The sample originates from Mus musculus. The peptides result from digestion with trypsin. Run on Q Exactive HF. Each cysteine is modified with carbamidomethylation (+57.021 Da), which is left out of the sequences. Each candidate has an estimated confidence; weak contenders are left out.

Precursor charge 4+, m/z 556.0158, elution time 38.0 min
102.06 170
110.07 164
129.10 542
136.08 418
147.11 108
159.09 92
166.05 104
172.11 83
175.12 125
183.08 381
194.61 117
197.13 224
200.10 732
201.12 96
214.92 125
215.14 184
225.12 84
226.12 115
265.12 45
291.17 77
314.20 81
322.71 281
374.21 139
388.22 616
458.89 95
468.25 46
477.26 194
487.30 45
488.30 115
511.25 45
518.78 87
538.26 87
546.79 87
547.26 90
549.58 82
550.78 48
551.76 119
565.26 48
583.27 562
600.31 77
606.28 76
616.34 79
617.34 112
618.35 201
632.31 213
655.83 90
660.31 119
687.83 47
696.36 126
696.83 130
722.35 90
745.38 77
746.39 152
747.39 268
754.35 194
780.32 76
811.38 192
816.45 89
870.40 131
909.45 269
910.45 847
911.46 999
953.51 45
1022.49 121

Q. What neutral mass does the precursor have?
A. Taking the proton mass 1.00728 off the m/z and then multiplying by 4 gives 2220.034 Da.

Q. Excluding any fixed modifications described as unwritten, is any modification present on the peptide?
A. Yes, specifically oxidation on M10.

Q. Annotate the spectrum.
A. 388.22 [y4]; 583.27 [b5-H2O]; 129.10 [y1-H2O]; 136.08 [imm(Y)]; 322.71 [y6++]; 632.31 [y11++]; 477.26 [y9++]; 754.35 [y13++]; 811.38 [b7-H2O]; 215.14 [a2]; 102.06 [a1]; 110.07 [imm(H)]; 696.83 [y12++]; 696.36 [b6-H2O]; 660.31 [y17+++]; 551.76 [prec-NH3++++]; 194.61 [y4++]; 147.11 [y1]; 722.35 [y13-CH4SO++]; 816.45 [y8]; 518.78 [y10-CH4SO++]; 225.12 [b2-H2O]; 314.20 [y6-NH3++]; 600.31 [y11-CH4SO++]; 291.17 [y3]; 780.32 [b13-H2O++]; 550.78 [y10++]; 687.83 [y12-H2O++]; 468.25 [b4-H2O]; 953.51 [y9]

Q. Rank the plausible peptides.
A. {"ELDKDLDEYM[+15.9949]HGDKKPGSK": "secure"}

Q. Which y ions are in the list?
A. y1, y3, y4, y6, y8, y9, y10, y11, y12, y13 and y17.

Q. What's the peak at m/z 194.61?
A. It is y4++ at m/z 194.61: the last 4 residues (PGSK), charge 2+.